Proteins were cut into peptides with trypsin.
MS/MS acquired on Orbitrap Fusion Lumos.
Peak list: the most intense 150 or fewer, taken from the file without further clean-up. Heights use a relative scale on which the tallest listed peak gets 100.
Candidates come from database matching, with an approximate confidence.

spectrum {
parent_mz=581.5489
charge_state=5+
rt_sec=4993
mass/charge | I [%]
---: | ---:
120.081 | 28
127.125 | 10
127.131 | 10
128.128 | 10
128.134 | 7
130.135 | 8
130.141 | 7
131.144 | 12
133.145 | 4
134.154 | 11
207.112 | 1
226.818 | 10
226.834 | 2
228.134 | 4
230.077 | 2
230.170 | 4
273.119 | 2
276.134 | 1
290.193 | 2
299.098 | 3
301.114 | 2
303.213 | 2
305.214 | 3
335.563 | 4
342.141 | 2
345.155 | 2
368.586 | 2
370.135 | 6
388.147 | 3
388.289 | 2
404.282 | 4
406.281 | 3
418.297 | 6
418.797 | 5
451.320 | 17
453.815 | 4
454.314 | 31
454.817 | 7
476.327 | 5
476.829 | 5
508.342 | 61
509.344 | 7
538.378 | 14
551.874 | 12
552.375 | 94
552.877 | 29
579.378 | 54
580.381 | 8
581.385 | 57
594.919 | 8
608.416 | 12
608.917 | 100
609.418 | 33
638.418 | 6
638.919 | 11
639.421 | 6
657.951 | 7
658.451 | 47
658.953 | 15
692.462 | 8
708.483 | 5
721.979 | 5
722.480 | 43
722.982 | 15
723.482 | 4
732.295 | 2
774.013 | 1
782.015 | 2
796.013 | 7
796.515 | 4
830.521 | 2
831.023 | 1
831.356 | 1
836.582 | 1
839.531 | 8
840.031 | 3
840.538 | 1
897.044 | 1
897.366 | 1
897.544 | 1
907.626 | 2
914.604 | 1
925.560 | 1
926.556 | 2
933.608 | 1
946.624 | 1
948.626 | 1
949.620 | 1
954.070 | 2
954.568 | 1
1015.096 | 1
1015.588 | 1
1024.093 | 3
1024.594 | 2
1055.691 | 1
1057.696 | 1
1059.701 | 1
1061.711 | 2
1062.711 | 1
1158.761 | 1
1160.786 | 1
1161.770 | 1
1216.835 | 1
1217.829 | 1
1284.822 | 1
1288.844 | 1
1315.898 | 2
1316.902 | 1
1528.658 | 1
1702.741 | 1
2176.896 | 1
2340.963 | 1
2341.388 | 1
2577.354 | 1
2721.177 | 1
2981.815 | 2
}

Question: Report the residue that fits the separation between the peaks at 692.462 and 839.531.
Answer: Observed difference: 147.069. Matching residue: phenylalanine (F). Residue mass: 147.068.

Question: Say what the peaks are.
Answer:
m/z 451.320: y1
m/z 508.342: y2
m/z 579.378: y3
m/z 290.193: y3²⁺
m/z 692.462: y4
m/z 839.531: y5
m/z 926.556: y6
m/z 404.282: b1
m/z 836.582: b2
m/z 907.626: b3
m/z 454.314: b3²⁺
m/z 552.375: b5²⁺
m/z 1216.835: b6
m/z 608.917: b6²⁺
m/z 1315.898: b7
m/z 658.451: b7²⁺
m/z 722.480: b8²⁺
m/z 796.013: b9²⁺
m/z 897.044: b11²⁺
m/z 925.560: b12²⁺
m/z 954.070: b13²⁺
m/z 830.521: b10-H2O²⁺
m/z 1024.093: b15-H2O²⁺
m/z 228.134: internal VQ
m/z 230.077: internal N(+0.98)GG
m/z 273.119: internal GGAS
m/z 276.134: internal QF
m/z 301.114: internal N(+0.98)GGA
m/z 120.081: imm(F)
m/z 305.214: intact tag
m/z 127.125: tag reporter
m/z 127.131: tag reporter
m/z 128.128: tag reporter
m/z 128.134: tag reporter
m/z 130.135: tag reporter
m/z 130.141: tag reporter
m/z 131.144: tag reporter
m/z 133.145: tag reporter
m/z 134.154: tag reporter
m/z 454.817: b3²⁺ iso1
m/z 509.344: y2 iso1
m/z 552.877: b5²⁺ iso1
m/z 580.381: y3 iso1
m/z 609.418: b6²⁺ iso1
m/z 658.953: b7²⁺ iso1
m/z 722.982: b8²⁺ iso1
m/z 723.482: b8²⁺ iso2
m/z 796.515: b9²⁺ iso1
m/z 831.023: b10-H2O²⁺ iso1
m/z 840.538: y5 iso1
m/z 897.544: b11²⁺ iso1
m/z 954.568: b13²⁺ iso1
m/z 1024.594: b15-H2O²⁺ iso1
m/z 1217.829: b6 iso1
m/z 1316.902: b7 iso1

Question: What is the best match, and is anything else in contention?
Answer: (+304.21)-VK(+304.21)APVIVQFSN(+0.98)GGASFIAGK(+304.21)
Est. probability: 95%

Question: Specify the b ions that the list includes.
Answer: b1, b2, b3, b5, b6, b7, b8, b9, b11, b12 and b13.

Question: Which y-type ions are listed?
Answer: y1, y2, y3, y4, y5 and y6.

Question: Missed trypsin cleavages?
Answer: Yes: after K2 (1 in all).